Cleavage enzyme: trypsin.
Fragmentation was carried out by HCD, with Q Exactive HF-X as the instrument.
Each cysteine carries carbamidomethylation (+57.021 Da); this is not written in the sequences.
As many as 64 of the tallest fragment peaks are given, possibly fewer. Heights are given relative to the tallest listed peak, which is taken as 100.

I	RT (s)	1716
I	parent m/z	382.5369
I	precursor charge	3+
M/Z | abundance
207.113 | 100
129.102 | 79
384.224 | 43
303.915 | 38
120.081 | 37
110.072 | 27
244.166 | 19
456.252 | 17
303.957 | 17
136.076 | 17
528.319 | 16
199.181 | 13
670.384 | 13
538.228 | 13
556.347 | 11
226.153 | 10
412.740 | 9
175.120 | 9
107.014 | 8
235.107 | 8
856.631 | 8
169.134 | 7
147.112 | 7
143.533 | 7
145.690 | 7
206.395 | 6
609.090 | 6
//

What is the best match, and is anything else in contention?
SFSGPGGPSKPK (prob. 99%)

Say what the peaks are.
  120.081 Imm-F
  129.102 y1-H2O
  147.112 y1
  207.113 a2
  226.153 y2-H2O
  235.107 b2
  244.166 y2
  384.224 y8++
  412.740 y9++
  456.252 y10++
  556.347 y5
  670.384 y7

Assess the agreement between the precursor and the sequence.
Calc. m/z 382.5365, error +1.0 ppm.

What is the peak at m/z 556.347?
The peak at m/z 556.347 belongs to y5, i.e. the last 5 residues (PSKPK), charge 1+.